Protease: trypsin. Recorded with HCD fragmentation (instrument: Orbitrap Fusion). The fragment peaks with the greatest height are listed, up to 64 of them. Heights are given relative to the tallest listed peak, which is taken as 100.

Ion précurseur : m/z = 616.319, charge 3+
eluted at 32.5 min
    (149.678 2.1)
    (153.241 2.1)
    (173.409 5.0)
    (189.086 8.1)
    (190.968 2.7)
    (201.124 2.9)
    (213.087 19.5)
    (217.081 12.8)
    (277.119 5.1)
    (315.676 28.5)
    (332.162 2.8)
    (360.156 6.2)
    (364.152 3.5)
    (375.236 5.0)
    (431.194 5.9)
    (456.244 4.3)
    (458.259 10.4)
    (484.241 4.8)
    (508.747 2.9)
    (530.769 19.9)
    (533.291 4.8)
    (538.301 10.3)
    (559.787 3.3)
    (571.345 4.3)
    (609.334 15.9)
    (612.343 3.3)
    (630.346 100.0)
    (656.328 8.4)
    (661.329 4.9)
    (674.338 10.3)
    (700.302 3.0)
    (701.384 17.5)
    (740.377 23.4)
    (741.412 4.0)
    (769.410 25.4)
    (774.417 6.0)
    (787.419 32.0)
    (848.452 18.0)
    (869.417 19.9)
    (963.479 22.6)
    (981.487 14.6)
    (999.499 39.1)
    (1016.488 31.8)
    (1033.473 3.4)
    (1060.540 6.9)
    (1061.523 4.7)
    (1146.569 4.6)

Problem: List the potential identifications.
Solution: ESLKTDIPDFAPGDTLK, very high, 99%

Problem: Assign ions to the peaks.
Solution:
189.086: a2
201.124: int SL
213.087: int PD
217.081: b2
315.676: y6(2+)
360.156: int PDF
431.194: int PDFA
458.259: b4
484.241: int PGDTL
530.769: y10(2+)
533.291: y5
630.346: y6
656.328: b6-18
674.338: b6
701.384: y7
769.410: b7-18
787.419: b7
848.452: y8
963.479: y9
981.487: b9-18
999.499: b9
1060.540: y10
1146.569: b10

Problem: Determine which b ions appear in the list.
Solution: b2, b4, b6, b7, b9 and b10.

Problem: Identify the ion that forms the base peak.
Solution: Assignment for m/z 630.346: y6, i.e. the last 6 residues (PGDTLK), charge 1+.